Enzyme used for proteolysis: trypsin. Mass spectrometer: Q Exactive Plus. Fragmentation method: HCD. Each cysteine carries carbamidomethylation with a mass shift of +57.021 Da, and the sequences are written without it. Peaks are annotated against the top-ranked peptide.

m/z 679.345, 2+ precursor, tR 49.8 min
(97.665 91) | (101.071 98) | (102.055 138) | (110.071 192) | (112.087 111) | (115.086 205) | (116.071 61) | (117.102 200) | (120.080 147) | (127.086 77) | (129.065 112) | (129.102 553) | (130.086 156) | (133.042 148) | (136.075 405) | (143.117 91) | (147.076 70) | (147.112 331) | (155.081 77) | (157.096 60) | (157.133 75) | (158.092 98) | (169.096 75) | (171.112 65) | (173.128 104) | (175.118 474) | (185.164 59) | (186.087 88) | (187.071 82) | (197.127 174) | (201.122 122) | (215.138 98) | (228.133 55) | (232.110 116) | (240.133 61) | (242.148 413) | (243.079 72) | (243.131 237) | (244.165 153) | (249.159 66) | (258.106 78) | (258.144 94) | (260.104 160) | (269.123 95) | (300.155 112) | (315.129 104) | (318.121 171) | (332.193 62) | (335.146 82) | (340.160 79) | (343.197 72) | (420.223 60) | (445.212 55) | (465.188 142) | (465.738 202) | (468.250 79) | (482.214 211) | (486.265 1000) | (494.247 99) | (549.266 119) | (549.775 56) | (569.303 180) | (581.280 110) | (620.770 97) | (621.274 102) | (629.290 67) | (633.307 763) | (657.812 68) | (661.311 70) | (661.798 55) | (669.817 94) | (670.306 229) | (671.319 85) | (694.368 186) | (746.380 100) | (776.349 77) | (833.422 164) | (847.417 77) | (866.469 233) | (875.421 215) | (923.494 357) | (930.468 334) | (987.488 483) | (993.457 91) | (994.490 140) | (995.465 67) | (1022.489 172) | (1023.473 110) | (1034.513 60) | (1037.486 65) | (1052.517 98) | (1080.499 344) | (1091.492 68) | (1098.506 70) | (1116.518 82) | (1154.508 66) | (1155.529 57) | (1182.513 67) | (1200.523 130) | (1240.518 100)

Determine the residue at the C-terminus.
Lysine, K.

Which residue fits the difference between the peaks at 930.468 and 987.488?
A difference of 57.020 is observed; it matches glycine (G), residue mass 57.021.

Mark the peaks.
101.071 -> a2, 102.055 -> imm. E, 129.065 -> b2, 129.102 -> y1-H2O, 130.086 -> y1-NH3, 147.112 -> y1, 242.148 -> b3, 258.144 -> y2-NH3, 300.155 -> int. LEG, 332.193 -> y3, 340.160 -> int. PGGQ, 445.212 -> int. PSIM[Oxidation], 465.738 -> y9++, 486.265 -> y5, 494.247 -> y10++, 569.303 -> y6-CH4SO, 746.380 -> y7, 833.422 -> y8, 866.469 -> y9-CH4SO, 923.494 -> y10-CH4SO, 930.468 -> y9, 987.488 -> y10

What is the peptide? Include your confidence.
GALEGPSIM[Oxidation]PGGQK (almost certain)

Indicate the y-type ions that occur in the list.
y1, y3, y5, y7, y8, y9 and y10.